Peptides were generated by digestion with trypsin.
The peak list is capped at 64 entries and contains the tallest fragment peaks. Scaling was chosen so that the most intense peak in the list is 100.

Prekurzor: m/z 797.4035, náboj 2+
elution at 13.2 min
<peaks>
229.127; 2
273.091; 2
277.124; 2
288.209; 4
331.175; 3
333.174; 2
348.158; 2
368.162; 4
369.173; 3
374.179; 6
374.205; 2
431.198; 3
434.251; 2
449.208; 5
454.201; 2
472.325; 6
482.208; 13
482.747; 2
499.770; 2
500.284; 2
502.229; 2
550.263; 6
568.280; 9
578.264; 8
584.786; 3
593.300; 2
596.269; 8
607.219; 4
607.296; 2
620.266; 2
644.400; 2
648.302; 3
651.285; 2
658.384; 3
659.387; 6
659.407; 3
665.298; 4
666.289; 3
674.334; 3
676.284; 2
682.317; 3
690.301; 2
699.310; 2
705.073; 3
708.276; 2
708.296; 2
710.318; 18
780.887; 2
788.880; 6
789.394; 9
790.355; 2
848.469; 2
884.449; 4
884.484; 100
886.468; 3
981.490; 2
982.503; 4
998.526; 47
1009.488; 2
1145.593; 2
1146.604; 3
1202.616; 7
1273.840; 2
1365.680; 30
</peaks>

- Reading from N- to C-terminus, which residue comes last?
  R, arginine.

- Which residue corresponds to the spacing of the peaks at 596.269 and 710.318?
  Gap of 114.049 observed, consistent with residue mass 114.043 for asparagine (N).

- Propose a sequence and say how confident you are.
  EVYGFNPEGEALLR (prob. 99%)

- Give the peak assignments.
  368.16 internal-YGF | 431.20 b4-H2O | 449.21 b4 | 472.33 y4 | 499.77 y9++ | 568.28 a5 | 578.26 b5-H2O | 593.30 y11-NH3++ | 596.27 b5 | 658.38 y6 | 674.33 y12-H2O++ | 682.32 a6 | 710.32 b6 | 788.88 parent-NH3++ | 884.48 y8 | 981.49 y9-NH3 | 998.53 y9 | 1145.59 y10 | 1146.60 y10 13C | 1202.62 y11 | 1365.68 y12

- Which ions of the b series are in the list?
  b4, b5 and b6.

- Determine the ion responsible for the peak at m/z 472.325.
  Peak at m/z 472.325, assigned y4: the last 4 residues (ALLR), charge 1+.

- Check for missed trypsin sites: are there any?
  No missed sites.

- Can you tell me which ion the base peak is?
  You are looking at y8 at m/z 884.484, which corresponds to the last 8 residues (PEGEALLR), charge 1+.